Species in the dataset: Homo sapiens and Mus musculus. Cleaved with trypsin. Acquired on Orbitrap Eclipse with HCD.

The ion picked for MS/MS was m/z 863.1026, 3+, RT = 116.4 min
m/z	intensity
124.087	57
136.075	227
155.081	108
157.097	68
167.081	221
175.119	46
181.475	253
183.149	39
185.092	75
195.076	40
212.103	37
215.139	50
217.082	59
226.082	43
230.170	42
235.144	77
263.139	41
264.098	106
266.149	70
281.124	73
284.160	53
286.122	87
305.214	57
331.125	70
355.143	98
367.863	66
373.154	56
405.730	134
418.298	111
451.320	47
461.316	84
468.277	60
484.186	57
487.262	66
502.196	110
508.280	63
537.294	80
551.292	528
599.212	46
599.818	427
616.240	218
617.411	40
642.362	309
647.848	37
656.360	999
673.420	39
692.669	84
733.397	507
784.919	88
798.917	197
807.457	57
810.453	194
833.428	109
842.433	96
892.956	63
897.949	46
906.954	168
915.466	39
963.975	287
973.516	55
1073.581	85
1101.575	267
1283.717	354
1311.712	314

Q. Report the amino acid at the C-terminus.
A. Proline, P.

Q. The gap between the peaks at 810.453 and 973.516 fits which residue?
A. The residue mass of tyrosine (Y) is 163.063, which matches the gap of 163.063.

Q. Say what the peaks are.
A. 215.139 (y2 +VP) | 461.316 (b1 +[+304.2071]-R) | 810.453 (b4 +PHD) | 405.730 (b4²⁺) | 973.516 (b5 +Y) | 487.262 (b5²⁺) | 1101.575 (b6 +Q) | 551.292 (b6²⁺) | 599.818 (b7²⁺ +P) | 1311.712 (b8 +L) | 656.360 (b8²⁺) | 733.397 (b10²⁺ +PG) | 798.917 (b11²⁺ +M) | 842.433 (b12²⁺ +S) | 906.954 (b13²⁺ +E) | 963.975 (b14²⁺ +N) | 647.848 (b8-NH3²⁺) | 833.428 (b12-H2O²⁺) | 897.949 (b13-H2O²⁺) | 1073.581 (a6) | 1283.717 (a8) | 155.081 (int PG) | 157.097 (int PS-CO) | 167.081 (int PS-H2O) | 185.092 (int PS) | 212.103 (int NP) | 217.082 (int SE) | 235.144 (int VY-CO) | 263.139 (int VY) | 266.149 (int PSV-H2O) | 284.160 (int PSV) | 286.122 (int PGM) | 331.125 (int SEN) | 373.154 (int PGMS) | 502.196 (int PGMSE) | 616.240 (int PGMSEN) | 136.075 (immonium Y) | 305.214 (intact tag)

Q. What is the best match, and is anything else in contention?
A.
- [+304.2071]-RPHDYQPLPGMSENPSVYVP	near certain, 99%

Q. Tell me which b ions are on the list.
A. b1, b4, b5, b6, b7, b8, b10, b11, b12, b13 and b14.